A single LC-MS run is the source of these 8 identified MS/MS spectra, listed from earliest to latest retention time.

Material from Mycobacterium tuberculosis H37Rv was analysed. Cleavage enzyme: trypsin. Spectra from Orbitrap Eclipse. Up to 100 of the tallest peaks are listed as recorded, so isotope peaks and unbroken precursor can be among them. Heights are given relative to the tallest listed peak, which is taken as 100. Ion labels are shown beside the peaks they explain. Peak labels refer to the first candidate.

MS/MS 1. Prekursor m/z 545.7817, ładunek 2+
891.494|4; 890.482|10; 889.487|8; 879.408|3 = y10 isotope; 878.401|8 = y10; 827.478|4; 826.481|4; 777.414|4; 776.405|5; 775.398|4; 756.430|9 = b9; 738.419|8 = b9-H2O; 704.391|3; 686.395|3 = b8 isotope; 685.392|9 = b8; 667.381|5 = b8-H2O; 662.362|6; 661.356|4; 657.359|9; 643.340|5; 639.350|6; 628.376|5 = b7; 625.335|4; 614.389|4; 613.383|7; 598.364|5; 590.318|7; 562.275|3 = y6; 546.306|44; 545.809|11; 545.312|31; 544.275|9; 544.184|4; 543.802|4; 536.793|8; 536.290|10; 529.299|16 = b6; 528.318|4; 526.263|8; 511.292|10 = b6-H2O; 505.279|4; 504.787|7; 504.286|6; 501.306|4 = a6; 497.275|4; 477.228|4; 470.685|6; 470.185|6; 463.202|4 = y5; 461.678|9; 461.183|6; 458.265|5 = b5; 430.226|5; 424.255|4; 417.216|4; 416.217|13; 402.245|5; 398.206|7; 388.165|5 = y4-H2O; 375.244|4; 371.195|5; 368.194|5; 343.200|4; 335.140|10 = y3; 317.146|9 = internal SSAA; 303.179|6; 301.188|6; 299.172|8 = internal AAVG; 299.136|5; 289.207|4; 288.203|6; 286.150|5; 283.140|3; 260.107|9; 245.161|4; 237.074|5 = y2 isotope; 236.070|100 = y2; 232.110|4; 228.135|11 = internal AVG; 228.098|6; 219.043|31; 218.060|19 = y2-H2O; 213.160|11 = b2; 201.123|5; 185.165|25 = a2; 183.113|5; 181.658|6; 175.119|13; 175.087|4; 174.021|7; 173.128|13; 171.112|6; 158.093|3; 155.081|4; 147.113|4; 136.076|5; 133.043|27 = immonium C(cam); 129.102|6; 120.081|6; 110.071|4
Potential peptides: {"LVSSAAVGAVC(+57.02)G": "99%"}
Explained intensity: 38%

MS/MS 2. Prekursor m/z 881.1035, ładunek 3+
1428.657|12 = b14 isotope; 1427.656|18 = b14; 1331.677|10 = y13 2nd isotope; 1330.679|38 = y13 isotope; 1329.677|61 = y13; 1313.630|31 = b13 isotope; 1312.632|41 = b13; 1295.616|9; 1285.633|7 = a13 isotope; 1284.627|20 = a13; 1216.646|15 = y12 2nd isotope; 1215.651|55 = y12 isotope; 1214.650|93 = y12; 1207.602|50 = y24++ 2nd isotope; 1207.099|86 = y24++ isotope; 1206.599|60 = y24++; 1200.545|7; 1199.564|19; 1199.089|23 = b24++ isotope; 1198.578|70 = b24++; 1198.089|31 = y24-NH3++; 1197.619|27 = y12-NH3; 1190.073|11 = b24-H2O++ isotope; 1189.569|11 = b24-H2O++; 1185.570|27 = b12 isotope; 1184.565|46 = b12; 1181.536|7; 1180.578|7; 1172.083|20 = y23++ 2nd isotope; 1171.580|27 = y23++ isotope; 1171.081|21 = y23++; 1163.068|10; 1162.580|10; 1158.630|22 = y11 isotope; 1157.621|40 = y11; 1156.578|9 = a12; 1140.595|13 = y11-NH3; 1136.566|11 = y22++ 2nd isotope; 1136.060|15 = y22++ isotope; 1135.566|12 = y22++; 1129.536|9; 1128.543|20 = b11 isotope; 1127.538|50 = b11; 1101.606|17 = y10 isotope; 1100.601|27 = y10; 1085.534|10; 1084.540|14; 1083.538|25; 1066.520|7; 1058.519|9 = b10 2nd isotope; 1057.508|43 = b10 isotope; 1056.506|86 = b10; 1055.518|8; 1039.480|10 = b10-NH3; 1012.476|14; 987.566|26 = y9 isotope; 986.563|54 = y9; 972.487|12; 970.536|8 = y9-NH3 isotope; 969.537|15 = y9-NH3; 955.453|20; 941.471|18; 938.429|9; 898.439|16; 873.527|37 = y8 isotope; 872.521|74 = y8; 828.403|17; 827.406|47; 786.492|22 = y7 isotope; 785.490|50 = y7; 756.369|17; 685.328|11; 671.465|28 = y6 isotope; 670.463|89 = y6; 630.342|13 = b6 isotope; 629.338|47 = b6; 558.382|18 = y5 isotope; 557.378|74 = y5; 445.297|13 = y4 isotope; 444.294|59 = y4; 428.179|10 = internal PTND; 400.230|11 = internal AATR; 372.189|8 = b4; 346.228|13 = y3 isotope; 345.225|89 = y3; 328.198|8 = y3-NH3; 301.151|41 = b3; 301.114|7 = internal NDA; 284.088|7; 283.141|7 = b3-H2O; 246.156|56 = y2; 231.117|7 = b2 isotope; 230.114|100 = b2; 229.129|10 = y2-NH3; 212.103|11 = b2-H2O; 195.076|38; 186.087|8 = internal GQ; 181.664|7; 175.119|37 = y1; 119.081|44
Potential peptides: {"TQAATRPTNDAGQDGGNNSDILVVAR": "99%"}
Explained intensity: 85%

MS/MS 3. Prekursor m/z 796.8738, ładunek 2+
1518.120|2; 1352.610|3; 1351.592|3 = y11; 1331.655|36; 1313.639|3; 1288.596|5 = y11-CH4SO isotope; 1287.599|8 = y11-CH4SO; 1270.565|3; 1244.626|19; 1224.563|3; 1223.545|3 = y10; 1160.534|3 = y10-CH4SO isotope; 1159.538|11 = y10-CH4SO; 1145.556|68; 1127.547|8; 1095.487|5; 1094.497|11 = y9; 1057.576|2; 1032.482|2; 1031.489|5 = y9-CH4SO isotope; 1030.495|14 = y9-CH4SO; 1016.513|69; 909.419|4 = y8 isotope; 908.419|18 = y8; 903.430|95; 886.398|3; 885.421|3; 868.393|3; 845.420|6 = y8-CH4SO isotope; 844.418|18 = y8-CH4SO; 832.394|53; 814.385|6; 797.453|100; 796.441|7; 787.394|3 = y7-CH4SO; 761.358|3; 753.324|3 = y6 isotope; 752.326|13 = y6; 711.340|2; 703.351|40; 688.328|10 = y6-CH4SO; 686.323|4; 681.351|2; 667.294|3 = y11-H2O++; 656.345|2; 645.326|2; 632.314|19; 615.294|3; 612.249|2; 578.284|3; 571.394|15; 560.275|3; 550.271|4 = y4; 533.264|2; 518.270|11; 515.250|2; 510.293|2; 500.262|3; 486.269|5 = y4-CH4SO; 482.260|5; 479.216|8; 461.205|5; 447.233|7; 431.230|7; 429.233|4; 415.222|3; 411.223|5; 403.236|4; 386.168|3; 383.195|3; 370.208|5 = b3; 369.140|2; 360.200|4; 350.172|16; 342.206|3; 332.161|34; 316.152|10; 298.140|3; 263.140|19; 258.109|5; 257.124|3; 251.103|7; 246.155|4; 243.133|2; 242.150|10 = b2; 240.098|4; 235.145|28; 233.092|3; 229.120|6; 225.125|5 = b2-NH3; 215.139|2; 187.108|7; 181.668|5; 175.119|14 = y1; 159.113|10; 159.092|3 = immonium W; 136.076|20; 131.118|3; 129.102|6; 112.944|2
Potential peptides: {"IQQEWGVSDEVM(+15.99)R": "90%"}
Explained intensity: 18%
Probably co-isolated: VYSVELAEANASNAR, charge 2, m/z 797.40; its peaks: y2 246.16, b2 263.14, b3 350.17, y3 360.20, y4 447.23, y5 518.27, b5 578.28, y6 632.31, y7 703.35, y8 832.39, y9 903.43, y10 1016.51, y11 1145.56, y12 1244.63, y13 1331.66

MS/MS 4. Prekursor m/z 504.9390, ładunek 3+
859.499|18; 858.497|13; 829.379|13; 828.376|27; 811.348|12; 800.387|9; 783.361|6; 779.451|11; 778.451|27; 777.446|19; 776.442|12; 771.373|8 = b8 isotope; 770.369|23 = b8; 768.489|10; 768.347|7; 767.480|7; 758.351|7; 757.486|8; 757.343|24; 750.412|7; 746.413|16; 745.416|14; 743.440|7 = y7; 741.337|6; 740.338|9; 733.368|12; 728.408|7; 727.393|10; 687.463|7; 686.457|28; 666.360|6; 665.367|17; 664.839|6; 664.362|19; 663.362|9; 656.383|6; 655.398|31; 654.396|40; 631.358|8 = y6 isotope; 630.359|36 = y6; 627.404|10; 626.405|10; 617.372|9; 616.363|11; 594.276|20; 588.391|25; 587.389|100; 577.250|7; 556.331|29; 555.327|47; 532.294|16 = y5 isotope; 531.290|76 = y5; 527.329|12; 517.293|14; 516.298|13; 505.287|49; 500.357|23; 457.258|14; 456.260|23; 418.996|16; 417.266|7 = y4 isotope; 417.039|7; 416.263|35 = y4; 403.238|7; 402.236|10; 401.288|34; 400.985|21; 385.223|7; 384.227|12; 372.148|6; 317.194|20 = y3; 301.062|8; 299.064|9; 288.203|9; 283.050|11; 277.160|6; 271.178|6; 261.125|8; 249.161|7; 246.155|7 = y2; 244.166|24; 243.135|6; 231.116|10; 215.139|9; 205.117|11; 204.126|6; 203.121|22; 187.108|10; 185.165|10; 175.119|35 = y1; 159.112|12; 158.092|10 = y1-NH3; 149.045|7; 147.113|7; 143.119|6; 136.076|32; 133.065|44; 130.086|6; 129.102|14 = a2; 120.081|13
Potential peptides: {"VGIDQGAEIVDVAAR": "99%"}
Explained intensity: 19%
Probably co-isolated: RVAEVVLETLGTPK, charge 3, m/z 504.63; its peaks: y1 147.11, y2 244.17, y4 402.24, b4 456.26, b5 555.33, b6 654.40, b7 767.48, y8 858.50

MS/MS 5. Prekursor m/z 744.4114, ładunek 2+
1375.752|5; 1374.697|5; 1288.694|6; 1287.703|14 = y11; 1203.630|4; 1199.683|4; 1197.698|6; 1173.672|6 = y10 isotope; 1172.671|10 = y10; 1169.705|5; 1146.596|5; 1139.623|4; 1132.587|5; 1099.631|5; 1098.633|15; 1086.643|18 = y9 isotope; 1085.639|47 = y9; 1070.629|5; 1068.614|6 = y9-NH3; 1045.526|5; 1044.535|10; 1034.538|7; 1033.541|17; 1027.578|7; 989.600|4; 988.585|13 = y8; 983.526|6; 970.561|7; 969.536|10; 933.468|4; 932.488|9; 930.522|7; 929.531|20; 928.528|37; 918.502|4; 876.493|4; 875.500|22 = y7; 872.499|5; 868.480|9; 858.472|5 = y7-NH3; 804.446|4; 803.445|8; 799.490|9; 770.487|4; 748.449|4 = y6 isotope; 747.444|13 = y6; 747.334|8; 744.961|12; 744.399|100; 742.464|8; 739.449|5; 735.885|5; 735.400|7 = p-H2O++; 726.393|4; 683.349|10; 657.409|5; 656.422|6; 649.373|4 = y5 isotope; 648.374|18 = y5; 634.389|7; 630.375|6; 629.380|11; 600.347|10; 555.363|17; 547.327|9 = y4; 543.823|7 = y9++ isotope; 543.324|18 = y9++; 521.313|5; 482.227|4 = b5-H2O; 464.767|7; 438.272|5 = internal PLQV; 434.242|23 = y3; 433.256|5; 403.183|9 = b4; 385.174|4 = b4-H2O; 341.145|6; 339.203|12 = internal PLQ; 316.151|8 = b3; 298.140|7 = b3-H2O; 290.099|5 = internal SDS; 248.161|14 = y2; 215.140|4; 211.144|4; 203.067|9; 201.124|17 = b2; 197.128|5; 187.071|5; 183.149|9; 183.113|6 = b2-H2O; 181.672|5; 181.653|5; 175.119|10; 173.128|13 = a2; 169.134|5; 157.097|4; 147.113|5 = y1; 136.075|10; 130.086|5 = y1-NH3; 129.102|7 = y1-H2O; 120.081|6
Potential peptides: {"LSDSPLQVTIWTK": "99%"}
Explained intensity: 38%

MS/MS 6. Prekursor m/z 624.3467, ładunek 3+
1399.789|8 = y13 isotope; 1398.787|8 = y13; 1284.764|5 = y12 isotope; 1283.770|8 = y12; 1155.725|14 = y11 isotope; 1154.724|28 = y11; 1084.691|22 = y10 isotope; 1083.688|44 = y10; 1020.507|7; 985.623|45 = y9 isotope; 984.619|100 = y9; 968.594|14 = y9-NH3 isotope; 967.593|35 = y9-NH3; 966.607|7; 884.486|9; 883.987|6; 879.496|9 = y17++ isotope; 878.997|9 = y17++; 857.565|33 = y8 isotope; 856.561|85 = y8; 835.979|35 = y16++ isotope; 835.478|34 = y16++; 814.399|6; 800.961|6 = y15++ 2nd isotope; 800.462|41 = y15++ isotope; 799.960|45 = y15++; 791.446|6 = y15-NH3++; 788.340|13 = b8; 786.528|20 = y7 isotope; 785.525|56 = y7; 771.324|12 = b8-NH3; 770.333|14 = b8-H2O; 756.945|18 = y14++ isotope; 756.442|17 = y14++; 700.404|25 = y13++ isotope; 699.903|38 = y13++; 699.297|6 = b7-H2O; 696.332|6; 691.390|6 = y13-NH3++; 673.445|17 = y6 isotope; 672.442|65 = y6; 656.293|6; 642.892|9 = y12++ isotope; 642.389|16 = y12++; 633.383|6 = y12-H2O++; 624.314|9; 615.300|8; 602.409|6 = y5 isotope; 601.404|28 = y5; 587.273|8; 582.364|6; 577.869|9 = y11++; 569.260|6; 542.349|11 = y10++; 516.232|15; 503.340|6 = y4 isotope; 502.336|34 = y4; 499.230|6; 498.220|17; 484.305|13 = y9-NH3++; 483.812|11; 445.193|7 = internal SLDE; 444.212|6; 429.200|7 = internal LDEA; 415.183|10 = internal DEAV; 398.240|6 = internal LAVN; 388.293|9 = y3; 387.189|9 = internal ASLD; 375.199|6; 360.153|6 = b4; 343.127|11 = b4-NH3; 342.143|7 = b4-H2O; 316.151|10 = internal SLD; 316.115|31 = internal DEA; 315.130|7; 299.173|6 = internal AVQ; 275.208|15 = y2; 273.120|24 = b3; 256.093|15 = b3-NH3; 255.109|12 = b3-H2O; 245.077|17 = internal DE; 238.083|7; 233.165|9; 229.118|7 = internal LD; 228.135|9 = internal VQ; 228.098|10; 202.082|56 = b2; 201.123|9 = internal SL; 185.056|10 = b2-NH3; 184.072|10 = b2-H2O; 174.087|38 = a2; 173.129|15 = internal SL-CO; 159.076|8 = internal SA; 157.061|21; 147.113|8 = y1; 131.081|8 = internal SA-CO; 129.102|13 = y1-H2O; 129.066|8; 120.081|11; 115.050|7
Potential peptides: {"NSASLDEAVQALAVNLKK": "99%"}
Explained intensity: 87%

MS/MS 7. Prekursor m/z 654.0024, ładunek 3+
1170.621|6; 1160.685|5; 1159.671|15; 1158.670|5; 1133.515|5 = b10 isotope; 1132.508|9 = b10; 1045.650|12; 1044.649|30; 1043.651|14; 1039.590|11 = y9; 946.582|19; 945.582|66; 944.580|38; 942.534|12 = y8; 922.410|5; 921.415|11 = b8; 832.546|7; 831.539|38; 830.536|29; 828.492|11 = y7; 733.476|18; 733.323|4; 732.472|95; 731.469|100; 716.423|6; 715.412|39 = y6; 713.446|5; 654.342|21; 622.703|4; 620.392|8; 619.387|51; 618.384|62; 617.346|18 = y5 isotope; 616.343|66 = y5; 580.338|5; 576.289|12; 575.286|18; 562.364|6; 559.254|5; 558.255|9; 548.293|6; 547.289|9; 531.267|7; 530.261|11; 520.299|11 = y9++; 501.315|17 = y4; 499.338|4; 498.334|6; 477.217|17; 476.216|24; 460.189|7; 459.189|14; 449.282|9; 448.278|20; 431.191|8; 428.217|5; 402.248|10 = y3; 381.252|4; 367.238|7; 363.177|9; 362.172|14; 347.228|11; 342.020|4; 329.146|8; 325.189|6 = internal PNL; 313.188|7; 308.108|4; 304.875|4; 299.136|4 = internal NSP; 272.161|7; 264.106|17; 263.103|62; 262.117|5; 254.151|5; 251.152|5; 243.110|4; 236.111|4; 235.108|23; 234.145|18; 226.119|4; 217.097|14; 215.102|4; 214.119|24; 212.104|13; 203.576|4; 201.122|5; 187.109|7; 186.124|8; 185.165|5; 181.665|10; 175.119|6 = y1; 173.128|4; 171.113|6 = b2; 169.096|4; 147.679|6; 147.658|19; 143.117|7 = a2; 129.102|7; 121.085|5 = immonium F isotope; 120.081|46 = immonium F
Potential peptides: {"VAFC(+57.02)ELNSPNLVDVLNR": "99%"}
Explained intensity: 20%
Probably co-isolated: FDVNVIGLTLSK, charge 2, m/z 653.38; its peaks: y2 234.15, b2 263.10, y3 347.23, b3 362.17, y4 448.28, b4 476.22, b5 575.29, y6 618.38, y7 731.47, y8 830.54, y9 944.58, y10 1043.65, y11 1158.67

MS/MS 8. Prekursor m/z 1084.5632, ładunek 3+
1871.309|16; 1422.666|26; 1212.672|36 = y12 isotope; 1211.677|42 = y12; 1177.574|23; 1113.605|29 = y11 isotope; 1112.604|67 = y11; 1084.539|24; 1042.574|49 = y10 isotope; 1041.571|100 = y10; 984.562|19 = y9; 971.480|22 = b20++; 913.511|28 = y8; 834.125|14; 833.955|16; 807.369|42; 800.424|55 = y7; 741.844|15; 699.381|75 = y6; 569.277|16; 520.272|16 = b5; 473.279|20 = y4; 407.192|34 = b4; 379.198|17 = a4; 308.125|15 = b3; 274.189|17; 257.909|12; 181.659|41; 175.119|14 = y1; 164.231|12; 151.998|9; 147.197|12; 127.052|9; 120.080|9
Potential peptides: {"SYGVIPDAVIGHSMGEVSAAVVAGALTPEQGLR": "90%"}
Explained intensity: 67%